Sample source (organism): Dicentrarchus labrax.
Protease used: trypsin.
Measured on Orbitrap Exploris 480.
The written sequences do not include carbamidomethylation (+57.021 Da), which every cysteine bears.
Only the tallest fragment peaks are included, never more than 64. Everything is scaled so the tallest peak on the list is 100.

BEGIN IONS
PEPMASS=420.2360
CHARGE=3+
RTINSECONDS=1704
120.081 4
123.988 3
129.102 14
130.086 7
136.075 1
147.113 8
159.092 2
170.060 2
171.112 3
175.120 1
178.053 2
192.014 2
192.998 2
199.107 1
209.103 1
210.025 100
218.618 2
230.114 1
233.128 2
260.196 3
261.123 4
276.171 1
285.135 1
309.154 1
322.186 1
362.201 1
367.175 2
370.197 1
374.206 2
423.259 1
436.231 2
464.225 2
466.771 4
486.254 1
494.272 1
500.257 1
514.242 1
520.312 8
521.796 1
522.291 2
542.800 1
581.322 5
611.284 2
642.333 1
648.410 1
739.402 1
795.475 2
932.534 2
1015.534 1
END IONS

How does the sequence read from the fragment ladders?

Precursor record: m/z 420.2360 | charge 3+ | neutral mass 1257.686 Da.

y series, read from the C-terminus, beginning at water plus a proton (19.018):
y1 147.113: +128.095 = K
y2 260.196: +113.083 = L/I
y3 423.259: +163.063 = Y
y4 520.312: +97.053 = P
y5 648.410: +128.098 = K
y6 795.475: +147.065 = F
y7 932.534: +137.059 = H
Going from the last y ion to the whole peptide (MH+): 326.16 = an unassigned stretch

b series from the N-terminal end, starting value H+ (1.007):
b2 199.107: +198.100 = maybe P + T; order not shown
b4 464.225: +265.118 = maybe H + Q; order not shown

Across the two ladders, b 199.107 to the complement of y 932.534: 128.06 = Q

The steps fix {198.100}QHFKPYLK, where a mass stands for residues that they leave open. Mass does not tell L from I, so L stands for either.

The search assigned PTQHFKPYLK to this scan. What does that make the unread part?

198.100: PT, 198.100 by calculation
Peptide mass: 1257.687 Da (calculated).

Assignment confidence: 0.99
Peak annotations:
y1+	147.11
y2+	260.20
y3+	423.26
y4+	520.31
y5+	648.41
y6+	795.48
y7+	932.53
y7++	466.77
y9++	581.32
b2+	199.11
b4+	464.23
b6++	370.20
b8++	500.26
y1-H2O+	129.10
y1-NH3+	130.09
y8-NH3++	522.29
b3-H2O+	309.15
a2+	171.11
a4+	436.23
int(PYL)	374.21
int(TQHF)	514.24
immonium F	120.08
immonium Y	136.08